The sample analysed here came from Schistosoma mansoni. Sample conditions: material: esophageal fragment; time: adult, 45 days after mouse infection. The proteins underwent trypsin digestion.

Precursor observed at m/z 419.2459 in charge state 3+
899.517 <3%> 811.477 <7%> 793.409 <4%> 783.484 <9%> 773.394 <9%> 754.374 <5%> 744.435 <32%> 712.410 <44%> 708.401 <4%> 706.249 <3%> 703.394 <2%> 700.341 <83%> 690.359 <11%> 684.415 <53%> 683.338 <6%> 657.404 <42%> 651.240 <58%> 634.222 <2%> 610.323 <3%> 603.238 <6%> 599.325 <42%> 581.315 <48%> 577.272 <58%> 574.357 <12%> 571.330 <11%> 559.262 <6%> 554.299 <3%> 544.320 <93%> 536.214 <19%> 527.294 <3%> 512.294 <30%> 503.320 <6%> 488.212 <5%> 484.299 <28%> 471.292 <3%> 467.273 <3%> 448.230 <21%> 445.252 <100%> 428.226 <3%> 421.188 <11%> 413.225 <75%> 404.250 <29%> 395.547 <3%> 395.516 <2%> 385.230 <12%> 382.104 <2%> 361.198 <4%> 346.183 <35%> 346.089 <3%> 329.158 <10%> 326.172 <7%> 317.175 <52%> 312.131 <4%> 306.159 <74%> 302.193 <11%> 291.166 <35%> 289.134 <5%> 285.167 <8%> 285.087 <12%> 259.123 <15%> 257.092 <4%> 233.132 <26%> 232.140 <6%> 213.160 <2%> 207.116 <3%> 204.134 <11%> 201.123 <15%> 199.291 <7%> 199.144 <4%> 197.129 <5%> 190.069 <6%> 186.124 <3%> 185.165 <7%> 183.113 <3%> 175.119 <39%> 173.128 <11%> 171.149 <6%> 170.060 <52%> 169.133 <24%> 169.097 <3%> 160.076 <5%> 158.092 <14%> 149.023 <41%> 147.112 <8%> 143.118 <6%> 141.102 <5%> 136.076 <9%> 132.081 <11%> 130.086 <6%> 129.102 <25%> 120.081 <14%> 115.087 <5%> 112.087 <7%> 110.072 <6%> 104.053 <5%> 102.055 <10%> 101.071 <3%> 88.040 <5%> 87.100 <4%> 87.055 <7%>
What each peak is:
y1	175.12
y2	232.14
y3	346.18
y4	445.25
y5	544.32
y6	657.40
y7	744.44
b3	285.17
b4	413.23
b4^2	207.12
b5	512.29
b6	599.33
b7	712.41
b8	811.48
y1-NH3	158.09
y3-NH3	329.16
y4-NH3	428.23
y5-NH3	527.29
b6-H2O	581.32
a4	385.23
a5	484.30
a6	571.33
a7	684.42
a8	783.48
Imm-N	87.06
Imm-Q	101.07
Imm-R-NH3	112.09
Candidate: RGAQVSLVVNGR
Probability correct: 0.99
Not ruled out: n/a
Monoisotopic mass: 1254.7157 Da
Precursor mass error: +0.2 ppm
Intensity explained: 44%
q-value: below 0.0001
Organism: Schistosoma mansoni
Precursor neutral mass: 1254.716 Da